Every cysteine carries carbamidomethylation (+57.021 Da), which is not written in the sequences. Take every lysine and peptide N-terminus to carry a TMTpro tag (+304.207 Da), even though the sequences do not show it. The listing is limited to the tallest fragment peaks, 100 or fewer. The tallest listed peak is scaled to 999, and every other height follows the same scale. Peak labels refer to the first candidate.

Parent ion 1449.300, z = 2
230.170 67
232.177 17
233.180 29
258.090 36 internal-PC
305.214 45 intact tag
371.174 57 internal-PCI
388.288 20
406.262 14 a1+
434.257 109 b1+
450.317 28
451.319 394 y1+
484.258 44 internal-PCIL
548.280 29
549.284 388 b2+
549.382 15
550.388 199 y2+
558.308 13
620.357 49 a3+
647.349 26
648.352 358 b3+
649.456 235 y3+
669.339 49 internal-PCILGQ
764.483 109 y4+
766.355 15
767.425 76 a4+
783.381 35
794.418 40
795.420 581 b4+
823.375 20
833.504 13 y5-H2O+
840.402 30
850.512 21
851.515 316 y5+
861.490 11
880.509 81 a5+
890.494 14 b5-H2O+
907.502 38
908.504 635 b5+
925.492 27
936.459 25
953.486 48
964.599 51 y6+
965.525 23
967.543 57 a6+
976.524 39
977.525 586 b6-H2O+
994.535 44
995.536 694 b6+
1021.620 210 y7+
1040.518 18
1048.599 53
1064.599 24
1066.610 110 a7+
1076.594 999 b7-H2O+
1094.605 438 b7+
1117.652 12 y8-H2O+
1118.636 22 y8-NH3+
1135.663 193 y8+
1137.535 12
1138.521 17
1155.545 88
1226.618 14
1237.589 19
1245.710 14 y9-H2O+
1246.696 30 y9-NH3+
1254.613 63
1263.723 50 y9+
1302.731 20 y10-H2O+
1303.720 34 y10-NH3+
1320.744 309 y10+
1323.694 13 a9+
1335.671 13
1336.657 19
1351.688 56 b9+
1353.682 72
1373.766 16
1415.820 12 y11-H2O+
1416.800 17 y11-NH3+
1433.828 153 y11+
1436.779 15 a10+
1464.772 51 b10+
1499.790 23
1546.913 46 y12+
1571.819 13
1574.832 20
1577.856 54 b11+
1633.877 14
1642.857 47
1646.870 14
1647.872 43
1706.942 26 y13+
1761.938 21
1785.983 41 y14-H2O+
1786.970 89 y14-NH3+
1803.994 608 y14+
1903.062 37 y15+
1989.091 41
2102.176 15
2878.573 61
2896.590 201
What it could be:
  EDVFLSVPCILGQNGISDVVK, 99%
Mods: only the fixed ones
Molecular formula: C117[13C]14H215N27[15N]4O39S
Share of listed intensity explained: 85%
Backbone bonds with an ion: 20 of 20
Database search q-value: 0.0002
Stretches of unproven order: none

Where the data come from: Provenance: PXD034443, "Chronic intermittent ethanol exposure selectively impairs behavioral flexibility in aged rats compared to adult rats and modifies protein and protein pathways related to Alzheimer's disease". The analysed material came from Rattus norvegicus. Experimental condition: material: hippocampus; time: young adult (8 weeks old at start); tmt mix: ethanol gavage and water gavage rats; fraction: 8. Enzyme: trypsin. Spectra from Q Exactive HF.